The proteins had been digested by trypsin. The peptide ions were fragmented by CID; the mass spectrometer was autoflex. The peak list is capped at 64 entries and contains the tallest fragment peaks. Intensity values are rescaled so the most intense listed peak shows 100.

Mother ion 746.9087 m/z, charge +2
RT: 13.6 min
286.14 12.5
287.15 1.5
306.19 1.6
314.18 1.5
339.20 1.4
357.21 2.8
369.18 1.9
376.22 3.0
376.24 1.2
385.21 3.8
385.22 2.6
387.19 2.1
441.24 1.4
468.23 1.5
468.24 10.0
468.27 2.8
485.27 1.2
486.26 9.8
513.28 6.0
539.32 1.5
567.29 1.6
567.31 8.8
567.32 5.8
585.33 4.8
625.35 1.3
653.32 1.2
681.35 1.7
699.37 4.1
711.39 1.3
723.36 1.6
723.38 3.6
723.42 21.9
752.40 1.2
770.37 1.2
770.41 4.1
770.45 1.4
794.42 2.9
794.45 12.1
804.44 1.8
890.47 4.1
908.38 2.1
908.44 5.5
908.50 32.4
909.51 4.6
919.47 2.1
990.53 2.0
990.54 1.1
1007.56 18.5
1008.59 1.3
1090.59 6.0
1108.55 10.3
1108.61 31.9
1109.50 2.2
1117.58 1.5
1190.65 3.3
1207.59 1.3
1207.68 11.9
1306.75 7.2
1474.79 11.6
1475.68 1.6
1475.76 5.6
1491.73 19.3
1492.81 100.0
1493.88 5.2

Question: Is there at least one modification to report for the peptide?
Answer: No, none.

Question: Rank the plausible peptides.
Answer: ADVVTVNAPLHAGTK
Match probability: 0.99

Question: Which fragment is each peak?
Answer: 376.22 y4, 513.28 y5, 723.42 y7, 794.45 y8, 908.50 y9, 1007.56 y10, 1108.61 y11, 1207.68 y12, 1306.75 y13, 711.39 y14 2+, 286.14 b3, 385.21 b4, 486.26 b5, 585.33 b6, 699.37 b7, 770.41 b8, 990.54 y10-NH3, 1090.59 y11-H2O, 1190.65 y12-NH3, 468.24 b5-H2O, 567.31 b6-H2O, 681.35 b7-H2O, 752.40 b8-H2O, 357.21 a4, 1492.81 precursor

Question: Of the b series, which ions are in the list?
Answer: b3, b4, b5, b6, b7 and b8.

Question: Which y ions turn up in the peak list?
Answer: y4, y5, y7, y8, y9, y10, y11, y12, y13 and y14.

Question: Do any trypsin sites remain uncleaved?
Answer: Missed cleavages: none.